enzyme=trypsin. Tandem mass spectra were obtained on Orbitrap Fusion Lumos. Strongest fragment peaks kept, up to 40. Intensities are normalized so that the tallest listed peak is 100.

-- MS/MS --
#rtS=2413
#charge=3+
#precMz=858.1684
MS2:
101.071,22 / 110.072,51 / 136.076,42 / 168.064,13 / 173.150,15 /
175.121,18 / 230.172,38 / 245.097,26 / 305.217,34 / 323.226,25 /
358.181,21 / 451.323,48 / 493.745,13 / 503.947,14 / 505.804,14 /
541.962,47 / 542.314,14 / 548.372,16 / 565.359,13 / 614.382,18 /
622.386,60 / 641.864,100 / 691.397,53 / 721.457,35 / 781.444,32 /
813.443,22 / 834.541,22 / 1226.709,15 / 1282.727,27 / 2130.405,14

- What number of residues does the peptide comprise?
  Its length is 15 residues.

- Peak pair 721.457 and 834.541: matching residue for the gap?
  The peaks are 113.084 apart, matching leucine or isoleucine (L/I) with residue mass 113.084.

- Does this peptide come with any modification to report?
  Yes, a TMTpro tag on the N-terminus, a TMTpro tag on K2, oxidation on M9 and a TMTpro tag on K15.

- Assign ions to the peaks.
  641.864 (b6++), 622.386 (y3+), 691.397 (b7++), 451.323 (y1+), 721.457 (y4+), 305.217 (intact tag), 1282.727 (b6+), 245.097 (int. PM[Oxidation]), 813.443 (b9++), 834.541 (y5+), 358.181 (int. PM[Oxidation]I)

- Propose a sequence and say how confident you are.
  [TMTpro]-VK[TMTpro]DTDDVPM[Oxidation]ILVGNK[TMTpro]
Estimated probability: 0.99

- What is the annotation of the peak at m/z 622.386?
  The peak at m/z 622.386 is y3+: the last 3 residues (GNK), charge 1+.

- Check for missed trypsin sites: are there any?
  n = 1; after K2.